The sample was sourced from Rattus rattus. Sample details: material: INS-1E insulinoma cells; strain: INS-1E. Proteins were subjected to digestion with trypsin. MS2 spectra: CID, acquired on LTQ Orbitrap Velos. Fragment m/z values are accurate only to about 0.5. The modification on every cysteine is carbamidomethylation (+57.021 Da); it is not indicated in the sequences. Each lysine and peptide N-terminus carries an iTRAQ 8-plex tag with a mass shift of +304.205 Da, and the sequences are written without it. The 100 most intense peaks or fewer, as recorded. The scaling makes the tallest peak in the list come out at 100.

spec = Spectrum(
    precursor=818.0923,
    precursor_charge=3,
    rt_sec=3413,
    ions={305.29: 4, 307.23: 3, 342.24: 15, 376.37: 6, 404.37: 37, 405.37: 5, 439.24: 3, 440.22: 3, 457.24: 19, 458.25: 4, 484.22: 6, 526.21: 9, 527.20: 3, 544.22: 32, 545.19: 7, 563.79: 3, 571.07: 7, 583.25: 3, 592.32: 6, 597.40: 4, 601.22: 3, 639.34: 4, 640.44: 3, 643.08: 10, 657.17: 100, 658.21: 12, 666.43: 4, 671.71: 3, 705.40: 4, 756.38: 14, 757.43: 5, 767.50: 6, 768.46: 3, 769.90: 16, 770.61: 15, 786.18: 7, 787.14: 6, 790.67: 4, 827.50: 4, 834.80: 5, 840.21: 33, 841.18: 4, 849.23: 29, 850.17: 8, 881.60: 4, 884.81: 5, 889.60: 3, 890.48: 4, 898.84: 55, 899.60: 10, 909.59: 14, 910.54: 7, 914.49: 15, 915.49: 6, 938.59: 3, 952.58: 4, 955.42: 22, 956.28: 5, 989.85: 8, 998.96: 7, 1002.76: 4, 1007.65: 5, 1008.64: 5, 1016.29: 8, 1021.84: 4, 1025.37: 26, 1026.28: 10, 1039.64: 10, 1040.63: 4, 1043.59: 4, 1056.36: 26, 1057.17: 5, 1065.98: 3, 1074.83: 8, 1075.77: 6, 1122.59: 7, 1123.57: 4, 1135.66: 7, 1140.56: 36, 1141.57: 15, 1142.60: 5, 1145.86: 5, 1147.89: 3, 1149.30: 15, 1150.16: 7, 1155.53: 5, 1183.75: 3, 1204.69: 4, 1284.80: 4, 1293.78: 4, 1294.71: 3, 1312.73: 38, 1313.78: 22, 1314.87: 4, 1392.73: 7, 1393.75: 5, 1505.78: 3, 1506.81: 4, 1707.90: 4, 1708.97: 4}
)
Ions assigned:
m/z 342.24: y3 +GEH
m/z 457.24: y4 +N(+0.98)
m/z 544.22: y5 +S
m/z 756.38: y7 +VI
m/z 827.50: y8 +A
m/z 914.49: y9 +S
m/z 1043.59: y10 +E
m/z 1140.56: y11 +P
m/z 1025.37: y20^2
m/z 404.37: b1 +V
m/z 770.61: b4 +PRL
m/z 938.59: b6 +PA
m/z 1039.64: b7 +T
m/z 1183.75: b9 +SG
m/z 1312.73: b10 +E
m/z 705.40: b11^2 +P
m/z 769.90: b12^2 +E
m/z 849.23: b14^2 +SA
m/z 955.42: b16^2 +VI
m/z 1056.36: b18^2 +SN(+0.98)
m/z 1149.30: b20^2 +GE
m/z 439.24: y4-H2O
m/z 526.21: y5-H2O
m/z 840.21: b14-H2O^2
m/z 376.37: a1
m/z 657.17: b10^2 or y6
m/z 898.84: b15^2 or y18^2
m/z 405.37: b1 13C
m/z 458.25: y4 13C
m/z 545.19: y5 13C
m/z 757.43: y7 13C
m/z 915.49: y9 13C
m/z 1040.63: b7 13C
m/z 1141.57: y11 13C
m/z 1313.78: b10 13C
Leading candidate: VPRLPATSGEPESAVISN(+0.98)GEH - high
Theoretical neutral mass: 2451.2548 Da; Mass error: +0.1 ppm; Matched intensity: 66%; Backbone bonds with an ion: 14 of 20; Source protein: Hydroxymethylglutaryl-CoA synthase, cytoplasmic (Hmgcs1, P17425); Position in protein: 500-520; Order not fixed by the main ion series: P2-L4, P5-A6, S8-G9, V15-I16, G19-E20